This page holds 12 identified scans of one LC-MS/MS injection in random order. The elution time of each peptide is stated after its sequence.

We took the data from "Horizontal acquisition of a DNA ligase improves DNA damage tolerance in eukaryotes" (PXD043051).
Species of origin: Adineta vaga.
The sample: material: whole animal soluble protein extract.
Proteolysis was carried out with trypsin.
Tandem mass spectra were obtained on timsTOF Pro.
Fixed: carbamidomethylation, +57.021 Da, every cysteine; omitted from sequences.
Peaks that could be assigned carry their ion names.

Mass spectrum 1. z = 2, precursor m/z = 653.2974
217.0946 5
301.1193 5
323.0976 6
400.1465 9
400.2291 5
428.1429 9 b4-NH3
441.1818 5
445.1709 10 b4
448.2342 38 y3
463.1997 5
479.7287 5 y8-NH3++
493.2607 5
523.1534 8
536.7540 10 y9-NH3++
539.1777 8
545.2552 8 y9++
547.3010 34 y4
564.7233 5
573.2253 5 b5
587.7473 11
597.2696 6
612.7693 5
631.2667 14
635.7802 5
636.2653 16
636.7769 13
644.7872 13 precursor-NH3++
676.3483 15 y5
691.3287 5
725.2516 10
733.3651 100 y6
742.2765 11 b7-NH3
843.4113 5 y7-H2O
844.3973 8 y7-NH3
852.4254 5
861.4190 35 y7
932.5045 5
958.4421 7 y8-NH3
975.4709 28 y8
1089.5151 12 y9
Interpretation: SENNQGEVCIR
Conf.: confident
Other contenders: nothing close
tR = 14.7 min

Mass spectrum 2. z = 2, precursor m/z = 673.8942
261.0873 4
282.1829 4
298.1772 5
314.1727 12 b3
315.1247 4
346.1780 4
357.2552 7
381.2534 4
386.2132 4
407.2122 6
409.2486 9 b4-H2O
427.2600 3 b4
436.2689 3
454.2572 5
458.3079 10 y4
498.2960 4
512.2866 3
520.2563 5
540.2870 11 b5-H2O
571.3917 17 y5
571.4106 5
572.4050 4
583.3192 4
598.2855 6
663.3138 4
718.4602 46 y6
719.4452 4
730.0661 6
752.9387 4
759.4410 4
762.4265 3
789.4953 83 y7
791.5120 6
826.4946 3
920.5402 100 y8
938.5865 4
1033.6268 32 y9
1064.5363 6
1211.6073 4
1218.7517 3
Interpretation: EALIMAFIGLLR
Conf.: confident
Other contenders: nothing close
tR = 99.2 min

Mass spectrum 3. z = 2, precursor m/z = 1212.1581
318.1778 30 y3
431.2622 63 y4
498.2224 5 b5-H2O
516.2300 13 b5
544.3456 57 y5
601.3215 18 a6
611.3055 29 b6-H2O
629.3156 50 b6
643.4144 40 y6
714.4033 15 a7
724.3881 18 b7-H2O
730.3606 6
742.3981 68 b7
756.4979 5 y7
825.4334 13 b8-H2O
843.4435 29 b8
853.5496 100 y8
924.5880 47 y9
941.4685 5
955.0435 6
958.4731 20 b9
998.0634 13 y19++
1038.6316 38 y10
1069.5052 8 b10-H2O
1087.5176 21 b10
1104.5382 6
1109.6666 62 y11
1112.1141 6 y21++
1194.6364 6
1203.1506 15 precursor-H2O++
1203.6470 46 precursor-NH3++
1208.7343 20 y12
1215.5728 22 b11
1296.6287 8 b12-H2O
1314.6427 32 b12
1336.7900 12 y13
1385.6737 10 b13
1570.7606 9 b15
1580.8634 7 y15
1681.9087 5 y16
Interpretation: AELDSLLTDEQVANAPIVILGNK
Conf.: confident
Other contenders: nothing close
tR = 91.5 min

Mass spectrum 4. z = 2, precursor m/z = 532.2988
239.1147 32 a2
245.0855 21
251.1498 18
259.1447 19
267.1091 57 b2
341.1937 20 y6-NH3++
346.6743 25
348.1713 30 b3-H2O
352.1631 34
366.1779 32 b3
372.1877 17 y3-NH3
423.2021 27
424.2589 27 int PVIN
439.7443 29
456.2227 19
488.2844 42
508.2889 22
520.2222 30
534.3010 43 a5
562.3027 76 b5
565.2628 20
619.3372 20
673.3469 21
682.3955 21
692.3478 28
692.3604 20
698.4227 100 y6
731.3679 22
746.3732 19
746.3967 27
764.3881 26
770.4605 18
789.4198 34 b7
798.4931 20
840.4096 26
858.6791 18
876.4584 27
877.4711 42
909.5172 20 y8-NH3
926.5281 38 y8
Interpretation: HEVPVINQK
Conf.: confident
Other contenders: nothing close
tR = 13.3 min

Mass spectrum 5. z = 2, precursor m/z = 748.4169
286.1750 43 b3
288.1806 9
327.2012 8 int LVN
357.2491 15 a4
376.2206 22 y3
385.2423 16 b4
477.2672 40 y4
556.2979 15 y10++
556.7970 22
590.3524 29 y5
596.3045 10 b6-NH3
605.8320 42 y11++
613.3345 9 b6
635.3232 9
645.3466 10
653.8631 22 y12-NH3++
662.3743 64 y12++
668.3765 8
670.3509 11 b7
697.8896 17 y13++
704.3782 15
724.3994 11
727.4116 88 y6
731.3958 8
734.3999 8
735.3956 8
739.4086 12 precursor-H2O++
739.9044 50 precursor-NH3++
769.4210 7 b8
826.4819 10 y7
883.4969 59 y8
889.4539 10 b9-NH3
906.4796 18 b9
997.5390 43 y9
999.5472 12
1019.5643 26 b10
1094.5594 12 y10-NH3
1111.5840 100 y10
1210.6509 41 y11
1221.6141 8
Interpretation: TALVNNGVHLTTQK
Conf.: confident
Other contenders: nothing close
tR = 26.4 min

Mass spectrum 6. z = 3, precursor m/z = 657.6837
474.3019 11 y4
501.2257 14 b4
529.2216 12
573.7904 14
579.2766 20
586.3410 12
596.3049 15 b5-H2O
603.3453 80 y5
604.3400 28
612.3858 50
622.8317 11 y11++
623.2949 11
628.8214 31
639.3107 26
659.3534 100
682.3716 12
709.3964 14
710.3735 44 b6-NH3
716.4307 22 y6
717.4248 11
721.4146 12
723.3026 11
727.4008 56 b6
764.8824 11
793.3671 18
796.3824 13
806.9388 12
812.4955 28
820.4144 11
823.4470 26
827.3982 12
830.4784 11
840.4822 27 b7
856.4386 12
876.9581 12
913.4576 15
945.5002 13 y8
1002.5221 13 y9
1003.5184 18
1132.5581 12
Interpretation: QKDELILEGNDIELVSR
Conf.: confident
Other contenders: nothing close
tR = 63.2 min

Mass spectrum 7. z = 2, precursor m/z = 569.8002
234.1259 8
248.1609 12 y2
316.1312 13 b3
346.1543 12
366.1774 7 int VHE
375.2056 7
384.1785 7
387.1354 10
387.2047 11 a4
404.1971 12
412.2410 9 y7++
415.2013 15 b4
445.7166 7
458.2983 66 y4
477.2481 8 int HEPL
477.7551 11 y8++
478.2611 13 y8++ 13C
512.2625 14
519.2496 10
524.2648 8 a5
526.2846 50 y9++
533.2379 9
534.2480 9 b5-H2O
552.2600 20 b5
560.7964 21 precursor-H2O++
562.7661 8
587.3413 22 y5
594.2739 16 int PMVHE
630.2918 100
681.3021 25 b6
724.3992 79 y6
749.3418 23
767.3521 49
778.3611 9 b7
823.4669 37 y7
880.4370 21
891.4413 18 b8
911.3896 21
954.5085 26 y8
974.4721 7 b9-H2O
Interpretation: SPMVHEPLTK
Conf.: confident
Other contenders: nothing close
tR = 18.0 min

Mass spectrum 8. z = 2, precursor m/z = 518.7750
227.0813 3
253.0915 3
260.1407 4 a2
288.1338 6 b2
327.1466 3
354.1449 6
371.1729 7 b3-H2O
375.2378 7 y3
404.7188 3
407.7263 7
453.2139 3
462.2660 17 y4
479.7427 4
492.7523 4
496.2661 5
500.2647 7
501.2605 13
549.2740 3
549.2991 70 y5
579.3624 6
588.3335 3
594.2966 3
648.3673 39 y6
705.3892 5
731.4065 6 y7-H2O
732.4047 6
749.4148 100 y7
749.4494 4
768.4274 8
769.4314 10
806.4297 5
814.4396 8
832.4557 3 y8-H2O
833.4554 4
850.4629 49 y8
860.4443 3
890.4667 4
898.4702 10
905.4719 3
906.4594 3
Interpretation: WTTVSSLSR
Conf.: confident
Other contenders: nothing close
tR = 31.8 min

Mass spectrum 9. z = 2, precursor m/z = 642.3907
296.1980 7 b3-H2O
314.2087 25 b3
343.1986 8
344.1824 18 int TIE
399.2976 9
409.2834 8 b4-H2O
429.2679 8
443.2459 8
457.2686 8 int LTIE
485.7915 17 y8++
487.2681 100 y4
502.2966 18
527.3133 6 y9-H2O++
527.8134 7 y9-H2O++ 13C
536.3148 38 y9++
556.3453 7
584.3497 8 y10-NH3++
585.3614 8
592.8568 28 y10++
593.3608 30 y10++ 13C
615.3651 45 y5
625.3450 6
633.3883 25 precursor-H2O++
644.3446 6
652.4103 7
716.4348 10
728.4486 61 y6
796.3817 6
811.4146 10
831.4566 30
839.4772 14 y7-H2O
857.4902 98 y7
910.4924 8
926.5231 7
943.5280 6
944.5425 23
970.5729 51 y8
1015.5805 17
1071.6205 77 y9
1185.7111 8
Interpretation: VLTIEIKPGWK
Conf.: confident
Other contenders: nothing close
tR = 51.3 min

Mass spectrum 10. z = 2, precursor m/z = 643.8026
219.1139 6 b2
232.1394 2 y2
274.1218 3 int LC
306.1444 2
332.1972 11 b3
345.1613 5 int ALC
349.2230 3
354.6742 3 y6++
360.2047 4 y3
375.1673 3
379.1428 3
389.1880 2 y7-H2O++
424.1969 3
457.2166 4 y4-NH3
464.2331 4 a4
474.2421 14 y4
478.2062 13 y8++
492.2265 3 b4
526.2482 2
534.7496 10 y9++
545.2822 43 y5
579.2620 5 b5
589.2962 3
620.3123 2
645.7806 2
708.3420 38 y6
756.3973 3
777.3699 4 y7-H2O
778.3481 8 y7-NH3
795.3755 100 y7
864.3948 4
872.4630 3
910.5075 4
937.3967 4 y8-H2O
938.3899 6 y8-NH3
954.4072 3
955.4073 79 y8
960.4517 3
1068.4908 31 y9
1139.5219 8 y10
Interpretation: FALCSYANQGR
Conf.: confident
Other contenders: nothing close
tR = 36.9 min

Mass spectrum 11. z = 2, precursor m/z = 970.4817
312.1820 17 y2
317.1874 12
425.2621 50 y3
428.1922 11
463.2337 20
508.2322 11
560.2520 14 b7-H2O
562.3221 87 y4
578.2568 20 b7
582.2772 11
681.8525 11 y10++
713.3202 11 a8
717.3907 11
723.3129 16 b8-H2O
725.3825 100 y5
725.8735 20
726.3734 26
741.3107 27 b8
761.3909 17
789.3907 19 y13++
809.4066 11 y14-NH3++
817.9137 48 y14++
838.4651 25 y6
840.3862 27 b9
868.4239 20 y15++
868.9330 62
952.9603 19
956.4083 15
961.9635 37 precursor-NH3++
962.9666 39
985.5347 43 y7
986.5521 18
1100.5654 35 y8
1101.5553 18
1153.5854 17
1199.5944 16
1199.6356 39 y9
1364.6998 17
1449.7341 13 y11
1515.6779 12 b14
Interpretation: GFTGGASYVDFLYHLHR
Conf.: confident
Other contenders: nothing close
tR = 69.3 min

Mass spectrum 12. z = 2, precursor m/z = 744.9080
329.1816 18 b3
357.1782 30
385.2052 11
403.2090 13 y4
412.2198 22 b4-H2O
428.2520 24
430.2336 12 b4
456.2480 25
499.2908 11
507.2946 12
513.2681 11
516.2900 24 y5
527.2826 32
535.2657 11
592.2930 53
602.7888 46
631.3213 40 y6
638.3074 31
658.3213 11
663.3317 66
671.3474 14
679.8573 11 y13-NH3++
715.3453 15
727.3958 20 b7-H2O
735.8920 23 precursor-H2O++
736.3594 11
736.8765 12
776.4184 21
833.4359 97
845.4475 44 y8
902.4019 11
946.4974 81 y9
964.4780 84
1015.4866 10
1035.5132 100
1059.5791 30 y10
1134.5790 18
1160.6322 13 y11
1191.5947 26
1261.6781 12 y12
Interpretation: INTTLTTLDLGGNR
Conf.: confident
Other contenders: nothing close
Looks chimeric with: ADIGVAMGIAGSDVSK (2+), giving b4 357.1782, b5 456.2480, b6 527.2826, y6 592.2930, b7 658.3213, y7 663.3317, b8 715.3453, y8 776.4184, y9 833.4359, y10 964.4780, y11 1035.5132, y12 1134.5790
tR = 55.1 min